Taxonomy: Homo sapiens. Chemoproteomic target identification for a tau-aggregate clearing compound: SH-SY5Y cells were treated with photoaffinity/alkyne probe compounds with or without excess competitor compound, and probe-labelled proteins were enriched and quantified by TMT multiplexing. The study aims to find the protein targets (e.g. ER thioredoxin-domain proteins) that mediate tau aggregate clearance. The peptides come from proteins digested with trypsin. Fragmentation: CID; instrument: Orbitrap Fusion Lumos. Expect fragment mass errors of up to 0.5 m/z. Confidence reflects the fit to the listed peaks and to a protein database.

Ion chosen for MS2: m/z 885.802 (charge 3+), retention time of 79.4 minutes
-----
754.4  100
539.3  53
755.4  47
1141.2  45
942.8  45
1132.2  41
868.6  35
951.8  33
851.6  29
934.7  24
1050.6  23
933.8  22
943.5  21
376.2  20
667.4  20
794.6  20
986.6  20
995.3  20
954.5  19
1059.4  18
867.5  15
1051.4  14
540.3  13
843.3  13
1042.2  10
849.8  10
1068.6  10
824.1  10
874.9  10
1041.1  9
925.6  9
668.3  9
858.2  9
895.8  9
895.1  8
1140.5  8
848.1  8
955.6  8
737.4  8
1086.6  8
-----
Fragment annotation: 376.2 y1 +K(tmt), 539.3 y2 +Y, 667.4 y3 +Q, 754.4 y4 +S, 867.5 y5 +I, 954.5 y6 +S, 1068.6 y7 +N, 849.8 y12++, 1086.6 b8, 794.6 b12++, 851.6 b13++ +N, 895.1 b14++ +S, 951.8 b15++ +I, 995.3 b16++ +S, 1059.4 b17++ +Q, 1140.5 b18++ +Y, 737.4 y4-NH3, 540.3 y2 M+1, 668.3 y3 M+1, 755.4 y4 M+1, 955.6 y6 M+1
Proposed sequence: SVVSLK(tmt)NEEENENSISQYK(tmt)
ID confidence: near certain, 99%
Not ruled out: none found
Elemental formula: C108[13C]8H189N27[15N]2O41
Calculated monoisotopic mass: 2654.3805 Da
Matched intensity: 56%
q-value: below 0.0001
Protein's organism: Homo sapiens
Neutral mass: 2654.384 Da